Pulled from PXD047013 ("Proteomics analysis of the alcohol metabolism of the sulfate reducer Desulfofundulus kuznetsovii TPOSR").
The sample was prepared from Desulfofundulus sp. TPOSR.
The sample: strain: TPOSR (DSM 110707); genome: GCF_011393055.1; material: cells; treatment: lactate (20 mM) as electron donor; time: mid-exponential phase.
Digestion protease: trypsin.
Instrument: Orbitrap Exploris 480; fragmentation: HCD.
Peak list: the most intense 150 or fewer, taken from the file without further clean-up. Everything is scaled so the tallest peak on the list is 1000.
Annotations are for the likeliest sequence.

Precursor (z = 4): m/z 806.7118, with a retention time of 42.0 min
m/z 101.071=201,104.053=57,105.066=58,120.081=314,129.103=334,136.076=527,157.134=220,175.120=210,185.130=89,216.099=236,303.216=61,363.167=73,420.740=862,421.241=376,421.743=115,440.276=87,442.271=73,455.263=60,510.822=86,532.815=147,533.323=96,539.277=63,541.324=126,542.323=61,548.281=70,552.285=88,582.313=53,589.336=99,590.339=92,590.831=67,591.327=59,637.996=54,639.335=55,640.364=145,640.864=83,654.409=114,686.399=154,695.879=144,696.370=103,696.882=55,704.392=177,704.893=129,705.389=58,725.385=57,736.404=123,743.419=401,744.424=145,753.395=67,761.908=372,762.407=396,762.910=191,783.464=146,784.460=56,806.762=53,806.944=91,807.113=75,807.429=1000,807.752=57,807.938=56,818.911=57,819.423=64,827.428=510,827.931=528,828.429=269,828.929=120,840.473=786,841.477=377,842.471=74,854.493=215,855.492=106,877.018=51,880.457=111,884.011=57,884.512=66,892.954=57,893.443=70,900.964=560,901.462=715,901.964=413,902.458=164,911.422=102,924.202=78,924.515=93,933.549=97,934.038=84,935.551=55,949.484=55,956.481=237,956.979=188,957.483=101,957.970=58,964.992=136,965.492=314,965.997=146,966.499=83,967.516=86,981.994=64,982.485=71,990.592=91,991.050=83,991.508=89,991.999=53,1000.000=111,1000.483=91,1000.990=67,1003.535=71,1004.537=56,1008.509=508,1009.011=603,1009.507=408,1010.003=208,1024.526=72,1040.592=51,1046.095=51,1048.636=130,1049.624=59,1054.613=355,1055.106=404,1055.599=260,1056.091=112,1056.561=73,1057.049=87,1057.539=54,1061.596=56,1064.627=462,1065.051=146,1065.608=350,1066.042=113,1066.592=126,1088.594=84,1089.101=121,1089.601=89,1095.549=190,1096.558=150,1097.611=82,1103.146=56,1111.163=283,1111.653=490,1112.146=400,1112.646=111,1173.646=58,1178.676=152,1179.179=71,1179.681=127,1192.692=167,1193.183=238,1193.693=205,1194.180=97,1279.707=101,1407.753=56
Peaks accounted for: y1 175.120, y7 686.399, y8 743.419, y9 840.473, y9^2+ 420.740, y10 1003.535, y21^2+ 1088.594, b5 455.263, b9 935.551, b10 1048.636, b18^2+ 933.549, b20^2+ 1054.613, b21^2+ 1111.163, b22^2+ 1192.692, b20-NH3^2+ 1046.095, a2 129.103, Q immonium 101.071, Y immonium 136.076, y9^2+ isotope 421.241, y9^2+ 2nd isotope 421.743, y8 isotope 744.424, y9 isotope 841.477, y10 isotope 1004.537, b20^2+ isotope 1055.106, b20^2+ 2nd isotope 1055.599, y21^2+ isotope 1089.101, y21^2+ 2nd isotope 1089.601, b22^2+ isotope 1193.183, b22^2+ 2nd isotope 1193.693
Proposed peptide: VGNALPLRNIPVGTLVHNLELYPGGGGQLVR
Confidence: 0.90
Theoretical neutral mass: 3222.7989 Da | Cleavages seen: 10 of 30